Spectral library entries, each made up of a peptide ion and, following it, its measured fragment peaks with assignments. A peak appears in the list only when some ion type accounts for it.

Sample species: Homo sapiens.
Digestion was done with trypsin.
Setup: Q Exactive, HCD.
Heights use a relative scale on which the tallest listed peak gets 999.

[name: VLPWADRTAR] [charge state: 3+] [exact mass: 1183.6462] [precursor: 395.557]
# m/z (Th)	Relative	label
158.093	29	y1-NH3
159.092	93	immonium W
175.119	163	y1
185.165	418	a2
213.160	107	b2
243.643	14	y4-NH3 2+
252.156	213	y4 2+
256.145	175	PW-CO internal
284.139	124	PW internal
300.665	10	y5-H2O 2+
301.157	44	y5-NH3 2+
309.670	320	y5 2+
324.839	234	y8 3+
345.188	299	y6 2+
347.204	53	y3
355.177	33	PWA internal
429.715	26	y7-NH3 2+
438.228	593	y7 2+
470.204	26	PWAD internal
477.751	55	y8-H2O 2+
478.244	87	y8-NH3 2+
486.278	14	y4-NH3
486.754	999	y8 2+
503.305	32	y4
543.295	10	y9 2+
600.319	26	y5-H2O
601.304	51	y5-NH3
618.336	25	y5
671.362	37	y6-H2O
672.343	120	y6-NH3
689.370	27	y6
857.443	11	y7-H2O
858.423	82	y7-NH3
Probability: 0.99

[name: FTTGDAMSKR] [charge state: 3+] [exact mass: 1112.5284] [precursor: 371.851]
# m/z (Th)	Relative	label
158.092	204	y1-NH3
175.119	999	y1
221.128	401	a2
296.666	142	y5 2+
354.180	199	y6 2+
382.690	215	y7 2+
433.215	96	y8 2+
521.286	558	y4
592.323	394	y5
707.349	301	y6
764.371	547	y7
Probability: 0.99

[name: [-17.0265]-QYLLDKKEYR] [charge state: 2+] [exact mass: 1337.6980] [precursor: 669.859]
# m/z (Th)	Relative	label
136.076	463	immonium Y
175.119	297	y1
244.129	190	DK internal
247.108	92	a2
275.104	64	b2
338.182	456	y2
353.697	106	y5-NH3 2+
357.215	63	LDK internal
360.193	127	a3
362.211	533	y5 2+
388.185	362	b3
410.721	48	y6-H2O 2+
411.216	64	y6-NH3 2+
419.724	410	y6 2+
467.220	164	y3
476.268	185	y7 2+
501.272	44	b4
532.811	80	y8 2+
595.320	445	y4
660.849	230	prec-H2O 2+
723.415	424	y5
820.428	77	y6-H2O
821.414	107	y6-NH3
838.442	999	y6
951.531	246	y7
1001.542	60	b8
Probability: 0.99